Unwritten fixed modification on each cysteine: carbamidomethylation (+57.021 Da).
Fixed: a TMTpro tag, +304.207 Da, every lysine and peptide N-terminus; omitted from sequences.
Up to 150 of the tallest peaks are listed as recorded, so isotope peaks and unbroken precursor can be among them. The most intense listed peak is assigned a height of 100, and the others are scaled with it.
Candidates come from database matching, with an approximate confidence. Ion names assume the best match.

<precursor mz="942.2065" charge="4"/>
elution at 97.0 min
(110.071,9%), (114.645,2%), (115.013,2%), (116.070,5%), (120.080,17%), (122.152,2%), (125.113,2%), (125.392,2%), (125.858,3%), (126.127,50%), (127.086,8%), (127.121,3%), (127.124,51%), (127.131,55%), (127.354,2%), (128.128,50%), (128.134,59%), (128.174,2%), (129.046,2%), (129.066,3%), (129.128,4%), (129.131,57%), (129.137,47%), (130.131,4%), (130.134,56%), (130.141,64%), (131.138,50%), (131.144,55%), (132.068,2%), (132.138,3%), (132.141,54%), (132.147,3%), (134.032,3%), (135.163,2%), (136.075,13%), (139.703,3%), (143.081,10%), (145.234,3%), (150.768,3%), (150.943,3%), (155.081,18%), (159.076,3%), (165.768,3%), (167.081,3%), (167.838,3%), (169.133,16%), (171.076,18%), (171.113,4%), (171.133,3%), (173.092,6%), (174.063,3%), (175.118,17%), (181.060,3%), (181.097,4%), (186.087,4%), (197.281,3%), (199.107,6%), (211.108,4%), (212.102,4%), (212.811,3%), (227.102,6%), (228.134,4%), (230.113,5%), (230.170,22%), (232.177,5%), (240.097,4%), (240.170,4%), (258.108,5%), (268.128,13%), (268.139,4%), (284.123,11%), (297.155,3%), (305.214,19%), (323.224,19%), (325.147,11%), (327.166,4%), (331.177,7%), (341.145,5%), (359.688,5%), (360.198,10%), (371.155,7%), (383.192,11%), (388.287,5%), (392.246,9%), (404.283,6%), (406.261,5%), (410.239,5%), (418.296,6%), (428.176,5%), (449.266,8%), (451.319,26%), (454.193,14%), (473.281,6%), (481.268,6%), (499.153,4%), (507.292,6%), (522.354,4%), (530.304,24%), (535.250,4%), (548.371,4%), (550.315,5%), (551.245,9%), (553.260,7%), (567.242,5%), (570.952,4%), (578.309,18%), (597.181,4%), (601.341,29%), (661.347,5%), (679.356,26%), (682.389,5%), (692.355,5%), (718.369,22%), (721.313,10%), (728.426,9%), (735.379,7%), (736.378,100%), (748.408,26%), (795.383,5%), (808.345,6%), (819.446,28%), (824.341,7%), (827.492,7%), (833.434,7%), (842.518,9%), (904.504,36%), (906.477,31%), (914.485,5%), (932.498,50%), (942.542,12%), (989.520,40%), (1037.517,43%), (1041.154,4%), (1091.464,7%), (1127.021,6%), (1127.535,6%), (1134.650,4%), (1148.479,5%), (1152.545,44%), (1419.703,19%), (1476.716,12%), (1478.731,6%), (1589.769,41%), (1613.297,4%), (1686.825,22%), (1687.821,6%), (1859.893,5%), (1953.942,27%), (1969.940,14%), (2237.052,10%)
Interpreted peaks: 175.118 (y1), 360.198 (y3), 473.281 (y4), 530.304 (y5), 601.341 (y6), 748.408 (y7), 819.446 (y8), 906.477 (y9), 1037.517 (y10), 1152.545 (y11), 1419.703 (y14), 1476.716 (y15), 1589.769 (y16), 795.383 (y16(2+)), 1686.825 (y17), 1953.942 (y20), 2237.052 (y23), 392.246 (b1), 449.266 (b2), 578.309 (b3), 679.356 (b4), 736.378 (b5), 833.434 (b6), 932.498 (b7), 989.520 (b8), 661.347 (b4-H2O), 718.369 (b5-H2O), 914.485 (b7-H2O), 550.315 (a3), 904.504 (a7), 127.086 (internal-GP-CO), 129.066 (internal-AG), 143.081 (internal-GP[Oxidation]-CO), 155.081 (internal-GP), 159.076 (internal-TG), 171.076 (internal-GP[Oxidation]), 171.113 (internal-GI), 186.087 (internal-GQ), 199.107 (internal-P[Oxidation]P[Oxidation]-CO), 211.108 (internal-P[Oxidation]P), 212.102 (internal-GPG), 227.102 (internal-P[Oxidation]P[Oxidation]), 228.134 (internal-GLG), 240.097 (internal-P[Oxidation]GS-H2O), 258.108 (internal-P[Oxidation]GS), 268.128 (internal-GP[Oxidation]P), 284.123 (internal-GP[Oxidation]P[Oxidation]), 341.145 (internal-GP[Oxidation]P[Oxidation]G), 371.155 (internal-P[Oxidation]P[Oxidation]GS), 383.192 (internal-VGP[Oxidation]P[Oxidation]), 428.176 (internal-P[Oxidation]GSP[Oxidation]G), 454.193 (internal-P[Oxidation]GP[Oxidation]P[Oxidation]G), 535.250 (internal-P[Oxidation]GP[Oxidation]PGP), 551.245 (internal-P[Oxidation]P[Oxidation]GP[Oxidation]PG), 553.260 (internal-P[Oxidation]GPGID), 567.242 (internal-P[Oxidation]GP[Oxidation]P[Oxidation]GP[Oxidation]), 120.080 (immonium F), 305.214 (cleaved tag), 126.127 (reporter ion), 127.121 (reporter ion), 127.124 (reporter ion), 127.131 (reporter ion), 128.128 (reporter ion), 128.134 (reporter ion), 129.128 (reporter ion), 129.131 (reporter ion), 129.137 (reporter ion), 130.131 (reporter ion), 130.134 (reporter ion), 130.141 (reporter ion), 131.138 (reporter ion), 131.144 (reporter ion), 132.138 (reporter ion), 132.141 (reporter ion), 132.147 (reporter ion), 135.163 (reporter ion), 1687.821 (y17 13C)
ID: SGETGPVGP[Oxidation]P[Oxidation]GSP[Oxidation]GP[Oxidation]P[Oxidation]GP[Oxidation]PGPP[Oxidation]GPGIDMSAFAGLGQR [medium]

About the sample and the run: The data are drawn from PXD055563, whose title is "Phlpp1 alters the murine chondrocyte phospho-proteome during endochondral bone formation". The sample was taken from Mus musculus. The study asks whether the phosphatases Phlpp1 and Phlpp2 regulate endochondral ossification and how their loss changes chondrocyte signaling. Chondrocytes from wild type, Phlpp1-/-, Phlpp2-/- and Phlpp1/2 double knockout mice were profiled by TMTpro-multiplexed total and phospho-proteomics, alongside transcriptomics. The sample: material: chondrocytes; extract: total protein (unenriched); fraction: 01. The protease used was trypsin. Spectra were acquired on Orbitrap Fusion Lumos.